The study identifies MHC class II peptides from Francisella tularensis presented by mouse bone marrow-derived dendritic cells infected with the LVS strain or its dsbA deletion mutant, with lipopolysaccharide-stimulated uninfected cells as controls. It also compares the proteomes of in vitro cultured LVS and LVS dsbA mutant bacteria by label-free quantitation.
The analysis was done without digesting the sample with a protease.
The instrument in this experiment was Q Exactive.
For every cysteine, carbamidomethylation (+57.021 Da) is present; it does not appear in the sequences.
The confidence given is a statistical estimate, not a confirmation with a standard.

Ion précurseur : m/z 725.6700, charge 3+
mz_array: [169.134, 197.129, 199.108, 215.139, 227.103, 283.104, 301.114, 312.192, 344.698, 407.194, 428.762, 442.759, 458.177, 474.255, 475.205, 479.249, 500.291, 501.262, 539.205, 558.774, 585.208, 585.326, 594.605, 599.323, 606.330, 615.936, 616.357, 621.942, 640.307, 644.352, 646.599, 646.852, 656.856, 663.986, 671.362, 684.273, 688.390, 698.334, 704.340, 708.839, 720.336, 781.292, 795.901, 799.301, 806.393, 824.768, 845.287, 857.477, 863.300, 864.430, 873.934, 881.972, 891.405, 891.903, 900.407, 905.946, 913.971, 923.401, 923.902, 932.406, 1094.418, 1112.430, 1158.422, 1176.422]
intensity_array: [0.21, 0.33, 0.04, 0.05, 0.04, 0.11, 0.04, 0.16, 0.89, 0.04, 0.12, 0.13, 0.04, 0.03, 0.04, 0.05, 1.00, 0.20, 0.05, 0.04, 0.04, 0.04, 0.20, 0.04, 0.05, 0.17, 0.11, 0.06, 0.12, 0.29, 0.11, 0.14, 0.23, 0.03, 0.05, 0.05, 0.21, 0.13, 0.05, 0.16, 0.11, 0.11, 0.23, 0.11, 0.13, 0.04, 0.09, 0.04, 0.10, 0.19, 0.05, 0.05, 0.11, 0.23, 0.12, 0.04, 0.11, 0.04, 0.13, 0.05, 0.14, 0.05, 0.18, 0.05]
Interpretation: EGNM[+15.9949]HYDTPDIRRFDPVP (confidence 0.90)
Modified residues: oxidation on M4
Chemical formula: C94H139N27O31S
Calculated monoisotopic mass: 2173.9851 Da
Error: +1.4 ppm
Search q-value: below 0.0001
Order not fixed by the main ion series: E1-N3, Y6-D7, P9-D10, I11-D15, V17-P18
Peak labels: y2-H2O 197.129; y2 215.139; b3-H2O 283.104; b3 301.114; y3 312.192; y8(2+) 500.291; b5 585.208; y10(2+) 606.330; y11(2+) 656.856; b6-CH4SO 684.273; precursor-CH4SO(3+) 704.340; y13(2+) 795.901; b7-CH4SO 799.301; b7-H2O 845.287; b7 863.300; y14(2+) 864.430; b15-H2O(2+) 923.401; b15-NH3(2+) 923.902; b15(2+) 932.406; b10-CH4SO 1112.430; b10-H2O 1158.422; b10 1176.422